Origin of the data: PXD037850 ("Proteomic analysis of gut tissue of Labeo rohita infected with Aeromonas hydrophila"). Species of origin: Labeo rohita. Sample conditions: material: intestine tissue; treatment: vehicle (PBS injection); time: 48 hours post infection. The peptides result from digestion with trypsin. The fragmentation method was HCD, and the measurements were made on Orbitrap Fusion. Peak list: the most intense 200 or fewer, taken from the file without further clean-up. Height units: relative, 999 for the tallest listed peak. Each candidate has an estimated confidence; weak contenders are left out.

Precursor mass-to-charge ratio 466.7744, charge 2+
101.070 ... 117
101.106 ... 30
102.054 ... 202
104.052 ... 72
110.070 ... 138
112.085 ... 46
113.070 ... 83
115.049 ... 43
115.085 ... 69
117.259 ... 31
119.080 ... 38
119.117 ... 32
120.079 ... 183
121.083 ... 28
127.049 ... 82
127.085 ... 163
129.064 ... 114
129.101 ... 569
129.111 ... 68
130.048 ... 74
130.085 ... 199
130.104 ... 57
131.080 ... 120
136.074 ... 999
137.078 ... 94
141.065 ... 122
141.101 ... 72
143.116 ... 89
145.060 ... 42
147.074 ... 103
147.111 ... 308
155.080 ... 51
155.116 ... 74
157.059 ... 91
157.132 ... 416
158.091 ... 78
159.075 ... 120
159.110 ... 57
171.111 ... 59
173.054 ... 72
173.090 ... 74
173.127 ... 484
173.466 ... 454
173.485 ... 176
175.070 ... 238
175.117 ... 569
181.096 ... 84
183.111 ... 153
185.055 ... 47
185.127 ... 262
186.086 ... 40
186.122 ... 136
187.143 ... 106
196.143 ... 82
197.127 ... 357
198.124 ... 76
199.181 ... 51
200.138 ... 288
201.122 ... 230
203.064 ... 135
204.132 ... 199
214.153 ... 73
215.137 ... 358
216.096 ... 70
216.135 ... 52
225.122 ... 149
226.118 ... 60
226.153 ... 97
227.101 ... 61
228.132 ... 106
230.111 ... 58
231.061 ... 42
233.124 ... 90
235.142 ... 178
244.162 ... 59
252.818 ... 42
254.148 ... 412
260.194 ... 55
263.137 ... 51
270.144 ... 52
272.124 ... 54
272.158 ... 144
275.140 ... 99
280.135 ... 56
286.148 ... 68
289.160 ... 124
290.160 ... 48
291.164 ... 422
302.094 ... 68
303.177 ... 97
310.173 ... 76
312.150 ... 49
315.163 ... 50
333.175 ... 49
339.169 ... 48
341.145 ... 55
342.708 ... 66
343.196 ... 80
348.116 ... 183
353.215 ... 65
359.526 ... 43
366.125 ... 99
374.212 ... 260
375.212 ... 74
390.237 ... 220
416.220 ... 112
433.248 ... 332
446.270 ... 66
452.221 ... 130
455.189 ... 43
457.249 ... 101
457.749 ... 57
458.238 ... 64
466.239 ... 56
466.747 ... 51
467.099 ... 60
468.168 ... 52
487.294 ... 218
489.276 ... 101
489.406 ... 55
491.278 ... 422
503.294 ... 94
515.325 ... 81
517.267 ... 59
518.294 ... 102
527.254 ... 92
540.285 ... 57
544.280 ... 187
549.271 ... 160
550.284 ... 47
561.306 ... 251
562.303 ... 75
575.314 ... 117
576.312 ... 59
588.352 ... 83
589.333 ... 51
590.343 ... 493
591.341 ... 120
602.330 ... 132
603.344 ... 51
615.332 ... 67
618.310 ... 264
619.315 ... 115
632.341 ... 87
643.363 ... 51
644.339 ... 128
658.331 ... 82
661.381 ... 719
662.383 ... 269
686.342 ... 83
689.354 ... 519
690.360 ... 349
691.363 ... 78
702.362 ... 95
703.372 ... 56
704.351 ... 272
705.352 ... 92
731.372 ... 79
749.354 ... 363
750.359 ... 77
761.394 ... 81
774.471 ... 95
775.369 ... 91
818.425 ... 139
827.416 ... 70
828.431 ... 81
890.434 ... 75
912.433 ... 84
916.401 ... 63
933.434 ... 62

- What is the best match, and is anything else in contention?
  1) GTIAVTVSGK	0.99

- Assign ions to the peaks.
  y1	147.111
y2	204.132
y3	291.164
y5	491.278
y6	590.343
y7	661.381
y8	774.471
b2	159.075
b3	272.158
b4	343.196
y1-H2O	129.101
y1-NH3	130.085
y2-H2O	186.122
b2-H2O	141.065
b3-H2O	254.148
a2	131.080
a3	244.162
imm K	101.106
y6 M+1	591.341
y7 M+1	662.383